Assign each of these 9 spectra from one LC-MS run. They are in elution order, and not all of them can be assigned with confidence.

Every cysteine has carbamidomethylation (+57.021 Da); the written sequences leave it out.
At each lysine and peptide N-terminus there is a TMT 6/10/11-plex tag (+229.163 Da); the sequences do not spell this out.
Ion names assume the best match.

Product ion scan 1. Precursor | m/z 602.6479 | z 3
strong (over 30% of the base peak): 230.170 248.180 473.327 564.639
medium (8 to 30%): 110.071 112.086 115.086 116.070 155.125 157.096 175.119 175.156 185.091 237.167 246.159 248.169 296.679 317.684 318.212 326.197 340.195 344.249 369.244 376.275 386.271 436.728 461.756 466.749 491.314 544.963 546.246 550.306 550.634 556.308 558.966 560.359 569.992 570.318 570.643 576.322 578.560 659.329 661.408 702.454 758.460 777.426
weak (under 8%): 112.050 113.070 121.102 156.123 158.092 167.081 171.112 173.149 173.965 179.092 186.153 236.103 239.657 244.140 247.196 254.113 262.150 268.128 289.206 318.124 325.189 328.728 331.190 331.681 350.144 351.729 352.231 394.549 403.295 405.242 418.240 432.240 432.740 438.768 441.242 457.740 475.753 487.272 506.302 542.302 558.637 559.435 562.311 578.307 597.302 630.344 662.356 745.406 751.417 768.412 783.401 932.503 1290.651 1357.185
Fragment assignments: 376.28 [y1]; 473.33 [y2]; 237.17 [y2(2+)]; 560.36 [y3]; 661.41 [y4]; 758.46 [y5]; 386.27 [b1]; 506.30 [b2-17]; 296.68 [b3-98(2+)]; 340.20 [b4-98(2+)]; 432.24 [b6-98(2+)]; 475.75 [b7-98(2+)]; 569.99 [p-98(3+)]; 110.07 [immonium H]; 112.09 [immonium R-17]; 230.17 [whole tag]
Peptide: RHS(ph)SPSSPTSPK
Est. probability: 80%
Other possibilities: RHSS(ph)PSSPTSPK, 15%
Positional isomers that this scan does not fully resolve.
From protein: Cyclin-dependent kinase 14 (CDK14, O94921)

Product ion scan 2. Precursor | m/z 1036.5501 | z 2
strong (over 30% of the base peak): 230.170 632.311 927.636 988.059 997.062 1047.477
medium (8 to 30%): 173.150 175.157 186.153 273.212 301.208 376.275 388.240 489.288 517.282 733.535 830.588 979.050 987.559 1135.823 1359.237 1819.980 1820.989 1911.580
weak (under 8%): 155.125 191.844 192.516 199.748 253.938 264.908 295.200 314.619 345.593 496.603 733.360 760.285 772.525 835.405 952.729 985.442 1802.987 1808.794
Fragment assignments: 376.28 [y1]; 733.54 [y2]; 830.59 [y3]; 927.64 [y4]; 301.21 [b1]; 388.24 [b2]; 517.28 [b3]; 632.31 [b4]; 733.36 [b5]; 1047.48 [b9-98]; 273.21 [a1]; 489.29 [a3]; 987.56 [p-98(2+)]; 230.17 [whole tag]
Peptide: ASEDTTSGS(ph)PPKK
Est. probability: 80%
Other possibilities: ASEDTT(ph)SGSPPKK, 10%; ASEDTTS(ph)GSPPKK, 10%
Positional isomers that this scan does not fully resolve.
From protein: Apoptosis inhibitor 5 (API5, Q9BZZ5)

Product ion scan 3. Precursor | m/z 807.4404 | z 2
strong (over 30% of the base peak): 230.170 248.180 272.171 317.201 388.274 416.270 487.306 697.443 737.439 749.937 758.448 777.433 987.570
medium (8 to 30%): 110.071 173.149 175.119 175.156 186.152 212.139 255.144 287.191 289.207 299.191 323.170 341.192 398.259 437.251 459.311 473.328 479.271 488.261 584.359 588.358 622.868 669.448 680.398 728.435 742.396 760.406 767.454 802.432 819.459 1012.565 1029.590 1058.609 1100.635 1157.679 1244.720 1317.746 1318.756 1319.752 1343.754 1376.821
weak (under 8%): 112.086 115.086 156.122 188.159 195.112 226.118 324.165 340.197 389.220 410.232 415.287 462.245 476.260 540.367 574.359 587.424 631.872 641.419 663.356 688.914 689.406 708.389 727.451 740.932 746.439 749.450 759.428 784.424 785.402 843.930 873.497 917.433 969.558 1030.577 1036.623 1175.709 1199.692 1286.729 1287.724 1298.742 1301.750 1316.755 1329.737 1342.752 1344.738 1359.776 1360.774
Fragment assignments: 175.12 [y1]; 272.17 [y2]; 917.43 [y7]; 317.20 [b1]; 416.27 [b2]; 487.31 [b3]; 584.36 [b4]; 697.44 [b5]; 1175.71 [b9]; 588.36 [b9(2+)]; 255.14 [y2-17]; 341.19 [y3-98]; 819.46 [y7-98]; 410.23 [y7-98(2+)]; 1029.59 [y9-98]; 1100.64 [y10-98]; 1199.69 [y11-98]; 398.26 [b2-18]; 1244.72 [b10-98]; 622.87 [b10-98(2+)]; 289.21 [a1]; 388.27 [a2]; 459.31 [a3]; 669.45 [a5]; 758.45 [p-98(2+)]; 195.11 [int(PP)]; 226.12 [int(PQ)]; 323.17 [int(PPQ)]; 479.27 [int(PPQR)]; 689.41 [int(PLPPQR)]; 112.09 [immonium R-17]; 230.17 [whole tag]
Peptide: SVAPLPPQRS(ph)PR
Est. probability: 99%
Modified residues: phosphorylation on S10 | Chemical formula: C65[13C]4H118N20[15N]O21P | Precursor mass error: +0.6 ppm | Bonds covered: 8 of 11 | From protein: Rhotekin (RTKN, Q9BST9)

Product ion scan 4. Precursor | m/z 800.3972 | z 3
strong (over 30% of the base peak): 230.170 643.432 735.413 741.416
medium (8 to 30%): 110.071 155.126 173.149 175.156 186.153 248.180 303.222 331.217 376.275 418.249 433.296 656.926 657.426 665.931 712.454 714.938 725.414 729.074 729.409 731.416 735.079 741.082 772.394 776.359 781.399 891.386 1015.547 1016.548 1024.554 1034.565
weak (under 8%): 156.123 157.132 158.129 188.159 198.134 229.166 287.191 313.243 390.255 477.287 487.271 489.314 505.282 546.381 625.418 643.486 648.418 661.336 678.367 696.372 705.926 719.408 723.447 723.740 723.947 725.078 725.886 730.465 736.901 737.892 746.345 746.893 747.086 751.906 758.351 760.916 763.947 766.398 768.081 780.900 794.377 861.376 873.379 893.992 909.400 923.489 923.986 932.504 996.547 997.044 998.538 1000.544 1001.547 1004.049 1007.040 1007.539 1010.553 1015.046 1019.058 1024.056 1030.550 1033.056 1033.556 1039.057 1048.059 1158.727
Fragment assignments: 376.28 [y1]; 433.30 [y2]; 546.38 [y3]; 643.43 [y4]; 331.22 [b1]; 418.25 [b2]; 505.28 [b3]; 625.42 [y4-18]; 712.45 [y5-98]; 656.93 [y8-98(2+)]; 487.27 [b3-18]; 661.34 [b5-98]; 776.36 [b6-98]; 891.39 [b7-98]; 303.22 [a1]; 390.26 [a2]; 477.29 [a3]; 230.17 [whole tag]; 657.43 [y8-98(2+) 13C]
Peptide: TSSSS(ph)DDSKRS(ph)PLGK
Est. probability: 35%
Other possibilities: TSSS(ph)SDDSKRS(ph)PLGK, 25%; TSSSS(ph)DDS(ph)KRSPLGK, 20%; TSSS(ph)SDDS(ph)KRSPLGK, 15%
Positional isomers that this scan does not fully resolve.
From protein: Palmitoyltransferase ZDHHC5 (ZDHHC5, Q9C0B5)

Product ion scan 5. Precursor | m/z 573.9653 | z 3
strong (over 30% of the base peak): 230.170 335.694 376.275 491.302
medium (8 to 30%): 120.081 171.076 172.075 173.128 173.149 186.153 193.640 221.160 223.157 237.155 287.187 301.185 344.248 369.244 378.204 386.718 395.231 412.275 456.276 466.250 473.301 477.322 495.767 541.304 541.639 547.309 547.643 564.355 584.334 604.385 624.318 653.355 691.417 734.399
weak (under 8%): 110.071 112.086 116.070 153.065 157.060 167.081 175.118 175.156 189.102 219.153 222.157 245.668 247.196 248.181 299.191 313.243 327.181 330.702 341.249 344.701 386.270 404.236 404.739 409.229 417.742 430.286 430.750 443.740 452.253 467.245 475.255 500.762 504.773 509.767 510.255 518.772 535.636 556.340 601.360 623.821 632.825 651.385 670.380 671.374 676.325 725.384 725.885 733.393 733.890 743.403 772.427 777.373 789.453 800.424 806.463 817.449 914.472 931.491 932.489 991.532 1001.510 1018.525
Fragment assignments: 376.28 [y1]; 491.30 [y2]; 604.39 [y3]; 691.42 [y4]; 386.27 [b1]; 193.64 [b1(2+)]; 473.30 [b2]; 237.16 [b2(2+)]; 601.36 [b3]; 301.19 [b3(2+)]; 456.28 [b2-17]; 584.33 [b3-17]; 670.38 [b4-98]; 335.69 [b4-98(2+)]; 817.45 [b5-98]; 409.23 [b5-98(2+)]; 931.49 [b6-98]; 466.25 [b6-98(2+)]; 1018.53 [b7-98]; 509.77 [b7-98(2+)]; 623.82 [b9-98(2+)]; 541.30 [p-98(3+)]; 112.09 [immonium R-17]; 120.08 [immonium F]; 230.17 [whole tag]
Peptide: RSQS(ph)FNSIDK
Est. probability: 99%
Modified residues: phosphorylation on S4 | Chemical formula: C65[13C]8H121N18[15N]2O25P | Precursor mass error: -1.0 ppm | Bonds covered: 7 of 9 | From protein: Neuron navigator 3 (NAV3, Q8IVL0)

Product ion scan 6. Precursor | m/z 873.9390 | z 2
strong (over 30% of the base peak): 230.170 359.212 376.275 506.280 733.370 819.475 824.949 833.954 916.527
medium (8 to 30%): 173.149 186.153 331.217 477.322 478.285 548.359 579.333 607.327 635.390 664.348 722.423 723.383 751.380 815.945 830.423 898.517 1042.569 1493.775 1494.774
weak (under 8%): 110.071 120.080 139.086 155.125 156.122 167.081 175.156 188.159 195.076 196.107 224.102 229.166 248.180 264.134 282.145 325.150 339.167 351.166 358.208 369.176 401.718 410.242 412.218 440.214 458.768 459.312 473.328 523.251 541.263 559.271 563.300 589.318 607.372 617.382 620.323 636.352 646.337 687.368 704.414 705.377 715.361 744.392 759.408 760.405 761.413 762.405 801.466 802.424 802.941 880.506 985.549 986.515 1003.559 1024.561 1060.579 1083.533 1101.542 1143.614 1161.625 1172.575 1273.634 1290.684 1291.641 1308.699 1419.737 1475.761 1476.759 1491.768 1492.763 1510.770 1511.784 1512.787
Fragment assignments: 376.28 [y1]; 477.32 [y2]; 548.36 [y3]; 635.39 [y4]; 722.42 [y5]; 819.48 [y6]; 410.24 [y6(2+)]; 916.53 [y7]; 458.77 [y7(2+)]; 1083.53 [y8]; 359.21 [b1]; 506.28 [b2]; 607.33 [b3]; 664.35 [b4]; 459.31 [y2-18]; 617.38 [y4-18]; 704.41 [y5-18]; 801.47 [y6-18]; 898.52 [y7-18]; 985.55 [y8-98]; 1042.57 [y9-98]; 1143.61 [y10-98]; 1290.68 [y11-98]; 589.32 [b3-18]; 646.34 [b4-18]; 733.37 [b5-98]; 830.42 [b6-98]; 1101.54 [b9-98]; 1172.58 [b10-98]; 1273.63 [b11-98]; 331.22 [a1]; 478.29 [a2]; 579.33 [a3]; 636.35 [a4]; 824.95 [p-98(2+)]; 264.13 [int(PPS-18)]; 282.15 [int(PPS)]; 369.18 [int(PPSS)]; 440.21 [int(PPSSA)]; 541.26 [int(PPSSAT)]; 120.08 [immonium F]; 230.17 [whole tag]
Peptide: EFTGS(ph)PPSSATK
Est. probability: 99%
Modified residues: phosphorylation on S5 | Chemical formula: C68[13C]8H122N15[15N]2O27P | Precursor mass error: -0.5 ppm | Bonds covered: 11 of 11 | From protein: TBC1 domain family member 5 (TBC1D5, Q92609)

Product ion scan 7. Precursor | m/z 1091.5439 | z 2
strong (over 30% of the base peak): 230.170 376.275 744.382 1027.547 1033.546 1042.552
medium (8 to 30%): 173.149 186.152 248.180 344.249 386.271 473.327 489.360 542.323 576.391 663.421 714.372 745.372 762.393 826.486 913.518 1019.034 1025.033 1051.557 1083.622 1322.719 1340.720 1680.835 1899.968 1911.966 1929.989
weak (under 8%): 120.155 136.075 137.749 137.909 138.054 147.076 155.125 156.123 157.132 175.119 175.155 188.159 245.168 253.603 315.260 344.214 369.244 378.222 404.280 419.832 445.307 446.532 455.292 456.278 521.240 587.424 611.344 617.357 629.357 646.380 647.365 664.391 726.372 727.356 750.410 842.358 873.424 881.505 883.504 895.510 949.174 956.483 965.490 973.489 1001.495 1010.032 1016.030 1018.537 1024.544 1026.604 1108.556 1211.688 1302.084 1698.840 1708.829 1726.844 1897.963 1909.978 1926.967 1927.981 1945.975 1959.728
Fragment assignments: 376.28 [y1]; 489.36 [y2]; 576.39 [y3]; 663.42 [y4]; 826.49 [y5]; 913.52 [y6]; 1026.60 [y7]; 1083.62 [y8]; 1211.69 [y9]; 1340.72 [y10]; 386.27 [b1]; 842.36 [b5]; 895.51 [y6-18]; 1322.72 [y10-18]; 1698.84 [y14-98]; 455.29 [b2-18]; 456.28 [b2-17]; 629.36 [b4-98]; 744.38 [b5-98]; 873.42 [b6-98]; 1001.50 [b7-98]; 1708.83 [b14-98]; 445.31 [a2]; 1042.55 [p-98(2+)]; 136.08 [immonium Y]; 230.17 [whole tag]
Peptide: RSSS(ph)DEQGLSYSSLK
Est. probability: 45%
Other possibilities: RSS(ph)SDEQGLSYSSLK, 35%; RS(ph)SSDEQGLSYSSLK, 15%
Positional isomers that this scan does not fully resolve.
From protein: Interleukin-1 receptor accessory protein (IL1RAP, Q9NPH3)

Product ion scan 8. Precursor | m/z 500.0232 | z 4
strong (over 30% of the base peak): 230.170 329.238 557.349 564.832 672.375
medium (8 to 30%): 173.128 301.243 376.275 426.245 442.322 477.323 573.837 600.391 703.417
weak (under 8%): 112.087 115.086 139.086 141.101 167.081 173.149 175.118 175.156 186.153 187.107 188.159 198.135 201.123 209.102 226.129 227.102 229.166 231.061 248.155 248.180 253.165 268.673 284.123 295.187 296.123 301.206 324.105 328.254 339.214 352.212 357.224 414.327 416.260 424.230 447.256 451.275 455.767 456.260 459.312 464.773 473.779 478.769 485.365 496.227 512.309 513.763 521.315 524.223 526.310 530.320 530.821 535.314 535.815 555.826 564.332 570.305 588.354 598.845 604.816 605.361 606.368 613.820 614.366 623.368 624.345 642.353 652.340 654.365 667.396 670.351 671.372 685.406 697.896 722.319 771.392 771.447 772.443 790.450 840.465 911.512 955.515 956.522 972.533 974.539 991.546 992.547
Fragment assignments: 376.28 [y1]; 477.32 [y2]; 606.37 [y3]; 703.42 [y4]; 352.21 [y4(2+)]; 513.76 [y6(2+)]; 570.31 [y7(2+)]; 613.82 [y8(2+)]; 329.24 [b1]; 442.32 [b2]; 557.35 [b3]; 672.38 [b4]; 771.45 [b5]; 564.33 [b8(2+)]; 459.31 [y2-18]; 588.35 [y3-18]; 685.41 [y4-18]; 772.44 [y5-98]; 464.77 [y6-98(2+)]; 521.32 [y7-98(2+)]; 564.83 [y8-98(2+)]; 604.82 [y8-18(2+)]; 614.37 [y9-98(2+)]; 654.37 [b4-18]; 840.47 [b6-18]; 555.83 [b8-17(2+)]; 598.85 [b9-98(2+)]; 301.24 [a1]; 414.33 [a2]; 173.13 [int(SI-28)]; 187.11 [int(VS)]; 201.12 [int(SI)]; 227.10 [int(PE)]; 231.06 [int(DD)]; 324.11 [int(RS(ph))]; 339.21 [int(SIR-18)]; 357.22 [int(SIR)]; 524.22 [int(SIRS(ph))]; 112.09 [immonium R-17]; 230.17 [whole tag]
Peptide: VLDDVSIRS(ph)PETK
Est. probability: 95%
Modified residues: phosphorylation on S9 | Chemical formula: C78[13C]8H148N19[15N]2O30P | Precursor mass error: -0.5 ppm | Bonds covered: 12 of 12 | From protein: Nucleosome-remodeling factor subunit BPTF (BPTF, Q12830)

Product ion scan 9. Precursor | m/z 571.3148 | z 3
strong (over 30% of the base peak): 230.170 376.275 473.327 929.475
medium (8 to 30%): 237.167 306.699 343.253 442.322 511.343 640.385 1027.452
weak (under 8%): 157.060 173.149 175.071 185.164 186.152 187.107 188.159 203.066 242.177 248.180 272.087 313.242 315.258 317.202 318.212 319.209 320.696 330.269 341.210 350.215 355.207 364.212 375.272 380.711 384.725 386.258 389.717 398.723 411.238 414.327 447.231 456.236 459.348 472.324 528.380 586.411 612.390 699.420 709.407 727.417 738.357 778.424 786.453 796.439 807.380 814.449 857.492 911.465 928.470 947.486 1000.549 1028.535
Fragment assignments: 376.28 [y1]; 473.33 [y2]; 237.17 [y2(2+)]; 586.41 [y3]; 343.25 [b1]; 442.32 [b2]; 738.36 [b4]; 1027.45 [b7]; 511.34 [b3-98]; 640.39 [b4-98]; 727.42 [b5-98]; 807.38 [b5-18]; 814.45 [b6-98]; 929.48 [b7-98]; 1028.54 [b8-98]; 315.26 [a1]; 414.33 [a2]; 157.06 [int(SS-18)]; 175.07 [int(SS)]; 203.07 [int(SD)]; 230.17 [whole tag]
Peptide: LVS(ph)ESSDVLPK
Est. probability: 99%
Modified residues: phosphorylation on S3 | Chemical formula: C67[13C]8H129N14[15N]2O26P | Precursor mass error: +0.9 ppm | Bonds covered: 7 of 10 | From protein: Keratin, type II cytoskeletal 8 (KRT8, P05787)

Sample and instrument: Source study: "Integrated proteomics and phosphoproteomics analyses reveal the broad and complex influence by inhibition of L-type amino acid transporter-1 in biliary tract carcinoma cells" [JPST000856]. Organism of origin: Homo sapiens. Proteolysis was carried out with trypsin. Instrument for these spectra: Q Exactive.